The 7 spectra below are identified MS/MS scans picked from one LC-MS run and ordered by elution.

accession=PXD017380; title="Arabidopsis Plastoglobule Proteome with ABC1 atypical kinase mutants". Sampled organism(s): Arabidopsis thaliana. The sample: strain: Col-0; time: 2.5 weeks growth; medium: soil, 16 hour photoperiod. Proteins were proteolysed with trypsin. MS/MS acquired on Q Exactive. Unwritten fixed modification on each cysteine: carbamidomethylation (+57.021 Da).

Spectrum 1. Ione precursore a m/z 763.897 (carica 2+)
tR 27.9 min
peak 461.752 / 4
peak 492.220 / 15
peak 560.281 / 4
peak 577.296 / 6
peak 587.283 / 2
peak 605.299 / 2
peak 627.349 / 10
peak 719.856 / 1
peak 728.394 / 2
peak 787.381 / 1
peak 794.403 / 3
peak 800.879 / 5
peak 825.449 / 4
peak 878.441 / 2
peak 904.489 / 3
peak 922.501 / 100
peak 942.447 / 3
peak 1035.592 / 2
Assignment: FSQEIPPTPGQPTK (confidence 0.90)
Mods: none | Molecular formula: C69H107N17O22 | Intensity explained: 80%
Identified fragments: 461.752 -> y9(2+), 577.296 -> a5, 587.283 -> b5-H2O, 605.299 -> b5, 627.349 -> y6, 728.394 -> y7, 825.449 -> y8, 904.489 -> y9-H2O, 922.501 -> y9, 1035.592 -> y10

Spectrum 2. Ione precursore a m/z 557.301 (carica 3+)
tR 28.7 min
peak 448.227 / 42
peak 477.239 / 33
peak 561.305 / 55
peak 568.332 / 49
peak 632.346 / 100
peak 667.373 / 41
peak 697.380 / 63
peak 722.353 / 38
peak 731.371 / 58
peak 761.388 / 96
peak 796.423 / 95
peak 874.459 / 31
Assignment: VKPSSPAELEALM[+15.9949]GPK (confidence 0.85); or none of these (confidence 0.15)
Mods: oxidation on M13 | Molecular formula: C73H124N18O24S | Intensity explained: 66%
Identified fragments: 448.227 -> y4, 561.305 -> y5, 632.346 -> y6, 667.373 -> b7, 761.388 -> y7, 796.423 -> b8, 874.459 -> y8

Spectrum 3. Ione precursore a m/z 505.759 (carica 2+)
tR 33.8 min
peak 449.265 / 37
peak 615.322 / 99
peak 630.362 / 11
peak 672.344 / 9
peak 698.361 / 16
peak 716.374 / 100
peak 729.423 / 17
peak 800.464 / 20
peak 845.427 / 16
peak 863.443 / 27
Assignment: FFTPQGWK (confidence 0.90)
Mods: none | Molecular formula: C51H67N11O11 | Intensity explained: 73%
Identified fragments: 615.322 -> y5, 698.361 -> y6-H2O, 716.374 -> y6, 845.427 -> y7-H2O, 863.443 -> y7

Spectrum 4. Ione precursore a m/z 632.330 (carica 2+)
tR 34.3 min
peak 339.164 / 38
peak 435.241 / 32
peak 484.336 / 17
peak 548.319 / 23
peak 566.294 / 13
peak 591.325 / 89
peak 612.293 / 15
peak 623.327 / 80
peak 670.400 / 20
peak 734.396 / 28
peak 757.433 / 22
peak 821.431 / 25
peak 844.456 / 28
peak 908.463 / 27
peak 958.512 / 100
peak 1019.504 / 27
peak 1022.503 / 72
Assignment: QLNSSWILM[+15.9949]R (confidence 0.99)
Mods: oxidation on M9 | Molecular formula: C55H90N16O16S | Intensity explained: 71%
Identified fragments: 339.164 -> b3-NH3, 435.241 -> y3, 548.319 -> y4, 623.327 -> prec-H2O(2+), 670.400 -> y5-CH4SO, 734.396 -> y5, 757.433 -> y6-CH4SO, 821.431 -> y6, 908.463 -> y7, 958.512 -> y8-CH4SO, 1022.503 -> y8

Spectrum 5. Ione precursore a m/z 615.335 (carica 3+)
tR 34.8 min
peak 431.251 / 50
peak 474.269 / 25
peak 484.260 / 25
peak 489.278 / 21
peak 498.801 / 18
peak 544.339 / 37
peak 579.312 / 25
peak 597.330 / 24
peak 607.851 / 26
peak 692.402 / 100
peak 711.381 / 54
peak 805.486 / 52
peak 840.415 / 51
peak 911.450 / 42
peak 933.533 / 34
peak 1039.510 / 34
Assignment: KPGSNLNEAQIIDFVAK (confidence 0.99)
Mods: none | Molecular formula: C82H134N22O26 | Intensity explained: 71%
Identified fragments: 484.260 -> b5, 579.312 -> y5, 597.330 -> b6, 692.402 -> y6, 711.381 -> b7, 805.486 -> y7, 840.415 -> b8, 911.450 -> b9, 933.533 -> y8, 1039.510 -> b10

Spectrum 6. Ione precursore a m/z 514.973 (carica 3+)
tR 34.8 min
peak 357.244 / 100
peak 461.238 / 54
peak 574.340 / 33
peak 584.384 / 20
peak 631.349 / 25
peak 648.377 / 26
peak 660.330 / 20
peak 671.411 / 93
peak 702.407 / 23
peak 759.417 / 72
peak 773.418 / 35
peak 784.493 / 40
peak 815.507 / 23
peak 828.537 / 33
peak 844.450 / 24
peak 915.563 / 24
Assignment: KGFGALGQLSNIPLK (confidence 0.90)
Mods: none | Molecular formula: C71H119N19O19 | Intensity explained: 59%
Identified fragments: 357.244 -> y3, 574.340 -> b6, 584.384 -> y5, 631.349 -> b7, 671.411 -> y6, 759.417 -> b8, 784.493 -> y7

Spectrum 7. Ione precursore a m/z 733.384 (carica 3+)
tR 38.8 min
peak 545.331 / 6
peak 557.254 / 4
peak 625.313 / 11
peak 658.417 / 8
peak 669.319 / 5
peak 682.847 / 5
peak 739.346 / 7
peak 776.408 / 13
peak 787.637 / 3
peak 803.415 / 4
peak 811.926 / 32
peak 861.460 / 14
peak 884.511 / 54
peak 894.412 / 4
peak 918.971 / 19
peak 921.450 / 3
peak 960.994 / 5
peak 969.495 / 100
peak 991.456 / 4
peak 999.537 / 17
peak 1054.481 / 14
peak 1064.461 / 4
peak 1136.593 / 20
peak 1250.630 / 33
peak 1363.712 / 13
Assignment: FITDVASTINHDPEIGDLLK (confidence 0.99)
Mods: none | Molecular formula: C98H156N24O33 | Intensity explained: 84%
Identified fragments: 545.331 -> y5, 658.417 -> y6, 776.408 -> y14(2+), 803.415 -> y15-NH3(2+), 811.926 -> y15(2+), 861.460 -> y16(2+), 884.511 -> y8, 918.971 -> y17(2+), 960.994 -> y18-NH3(2+), 969.495 -> y18(2+), 999.537 -> y9, 1136.593 -> y10, 1250.630 -> y11, 1363.712 -> y12